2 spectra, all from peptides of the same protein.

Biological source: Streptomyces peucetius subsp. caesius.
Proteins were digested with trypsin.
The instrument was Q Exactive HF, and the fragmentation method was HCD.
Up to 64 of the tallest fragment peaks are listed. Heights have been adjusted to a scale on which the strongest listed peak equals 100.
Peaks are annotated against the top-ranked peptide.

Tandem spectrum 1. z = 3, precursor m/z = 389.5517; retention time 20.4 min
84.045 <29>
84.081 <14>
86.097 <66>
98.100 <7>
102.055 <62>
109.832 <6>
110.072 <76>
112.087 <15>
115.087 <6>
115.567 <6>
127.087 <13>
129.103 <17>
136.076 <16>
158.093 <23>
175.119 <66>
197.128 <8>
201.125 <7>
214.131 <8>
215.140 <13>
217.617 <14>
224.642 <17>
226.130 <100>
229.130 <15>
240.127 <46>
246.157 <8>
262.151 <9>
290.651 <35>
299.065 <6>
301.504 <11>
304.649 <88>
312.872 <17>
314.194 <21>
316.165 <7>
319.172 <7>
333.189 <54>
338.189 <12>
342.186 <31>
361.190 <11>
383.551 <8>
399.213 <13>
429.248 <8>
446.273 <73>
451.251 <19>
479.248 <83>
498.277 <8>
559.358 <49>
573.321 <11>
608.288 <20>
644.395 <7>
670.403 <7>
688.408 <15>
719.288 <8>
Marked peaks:
175.119	y1 +R
246.157	y2 +A
333.189	y3 +S
446.273	y4 +L
559.358	y5 +L
688.408	y6 +E
214.131	b1 +[Carbamidomethyl]-R
342.186	b2 +Q
479.248	b3 +H
240.127	b3++
608.288	b4 +E
304.649	b4++
361.190	b5++ +L
158.093	y1-NH3
229.130	y2-NH3
316.165	y3-NH3
429.248	y4-NH3
314.194	a2
451.251	a3
383.551	precursor-H2O+++
201.125	LS internal
84.045	E-H2O immonium
86.097	L/I immonium
102.055	E immonium
110.072	H immonium
112.087	R-NH3 immonium
Rank 1: [Carbamidomethyl]-RQHELLSAR - 85%

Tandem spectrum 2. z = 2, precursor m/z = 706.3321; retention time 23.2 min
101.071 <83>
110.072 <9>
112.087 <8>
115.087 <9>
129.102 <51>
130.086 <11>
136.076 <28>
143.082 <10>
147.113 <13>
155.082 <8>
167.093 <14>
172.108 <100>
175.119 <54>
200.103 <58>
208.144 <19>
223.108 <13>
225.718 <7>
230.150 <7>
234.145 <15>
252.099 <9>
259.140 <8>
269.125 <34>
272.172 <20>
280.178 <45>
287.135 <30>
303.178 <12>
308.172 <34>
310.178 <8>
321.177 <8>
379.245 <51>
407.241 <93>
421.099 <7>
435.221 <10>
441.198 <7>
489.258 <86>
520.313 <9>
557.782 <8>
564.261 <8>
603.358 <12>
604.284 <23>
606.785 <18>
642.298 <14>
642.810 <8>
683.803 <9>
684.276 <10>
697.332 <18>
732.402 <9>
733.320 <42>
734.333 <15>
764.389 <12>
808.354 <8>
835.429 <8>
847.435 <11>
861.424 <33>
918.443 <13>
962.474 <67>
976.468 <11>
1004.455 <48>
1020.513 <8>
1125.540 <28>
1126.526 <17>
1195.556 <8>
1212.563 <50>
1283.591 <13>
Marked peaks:
175.119	y1 +R
303.178	y2 +Q
489.258	y3 +W
604.284	y4 +D
733.320	y5 +E
861.424	y6 +K
962.474	y7 +T
1125.540	y8 +Y
1212.563	y9 +S
606.785	y9++
1283.591	y10 +A
642.298	y10++
200.103	b2 +[Carbamidomethyl]-AA
287.135	b3 +S
1195.556	y9-NH3
269.125	b3-H2O
101.071	a1
172.108	a2
259.140	a3
697.332	precursor-H2O++
230.150	TK internal
112.087	R-NH3 immonium
136.076	Y immonium
Rank 1: [Carbamidomethyl]-AASYTKEDWQR - 85%

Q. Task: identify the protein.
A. MerR family transcriptional regulator (OGH68_20370, A0ABY6ICW9).

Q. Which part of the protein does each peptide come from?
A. RQHELLSAR (82-90), AASYTKEDWQR (152-162).

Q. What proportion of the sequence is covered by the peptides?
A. Residues covered: 20; residues in the protein: 252; coverage: 8%.